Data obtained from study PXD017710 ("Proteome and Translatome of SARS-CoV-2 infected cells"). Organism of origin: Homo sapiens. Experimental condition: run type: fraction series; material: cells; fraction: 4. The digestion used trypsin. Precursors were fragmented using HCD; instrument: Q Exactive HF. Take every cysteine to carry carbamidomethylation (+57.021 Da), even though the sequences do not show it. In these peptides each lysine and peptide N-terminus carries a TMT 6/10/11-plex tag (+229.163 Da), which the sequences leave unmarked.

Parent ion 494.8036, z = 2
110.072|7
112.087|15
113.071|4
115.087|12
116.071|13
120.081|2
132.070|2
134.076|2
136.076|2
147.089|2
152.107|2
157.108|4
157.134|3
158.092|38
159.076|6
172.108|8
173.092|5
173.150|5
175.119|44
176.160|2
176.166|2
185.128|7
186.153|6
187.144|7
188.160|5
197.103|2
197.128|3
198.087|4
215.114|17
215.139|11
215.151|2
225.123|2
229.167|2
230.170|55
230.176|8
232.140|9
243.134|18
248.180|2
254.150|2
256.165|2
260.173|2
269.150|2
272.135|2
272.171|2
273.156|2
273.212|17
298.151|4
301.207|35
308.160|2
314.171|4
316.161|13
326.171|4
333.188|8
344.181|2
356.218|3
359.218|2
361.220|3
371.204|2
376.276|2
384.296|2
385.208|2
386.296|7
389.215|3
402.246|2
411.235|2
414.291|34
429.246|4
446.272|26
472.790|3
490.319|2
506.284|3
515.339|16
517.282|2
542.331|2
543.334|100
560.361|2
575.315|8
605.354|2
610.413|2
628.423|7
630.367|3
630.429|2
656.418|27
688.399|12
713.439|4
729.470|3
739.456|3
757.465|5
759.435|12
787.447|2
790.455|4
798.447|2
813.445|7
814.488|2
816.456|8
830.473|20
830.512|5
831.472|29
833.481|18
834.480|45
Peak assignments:
* 112.087 = imm R-NH3
* 157.108 = y1-H2O
* 158.092 = y1-NH3
* 159.076 = internal TG
* 175.119 = y1
* 187.144 = internal LT-CO
* 197.128 = internal LT-H2O
* 215.114 = y2-NH3
* 215.139 = internal LT
* 225.123 = internal LE-H2O
* 230.170 = whole tag
* 232.140 = y2
* 243.134 = internal LE
* 273.212 = a1
* 301.207 = b1
* 316.161 = y3-NH3
* 326.171 = internal ELT-H2O
* 333.188 = y3
* 344.181 = internal ELT
* 356.218 = internal LEL
* 386.296 = a2
* 414.291 = b2
* 429.246 = y4-NH3
* 446.272 = y4
* 515.339 = a3
* 543.334 = b3
* 575.315 = y5
* 628.423 = a4
* 656.418 = b4
* 688.399 = y6
* 729.470 = a5
* 739.456 = b5-H2O
* 757.465 = b5
* 814.488 = b6
Rank 1: ALELTGR (0.99)
Mods: only the fixed ones
Theoretical neutral mass: 987.5916 Da
Precursor error: +1.1 ppm
Intensity explained: 63%
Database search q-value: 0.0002
Organism: Homo sapiens
Precursor neutral mass: 987.593 Da
Order taken from the database: none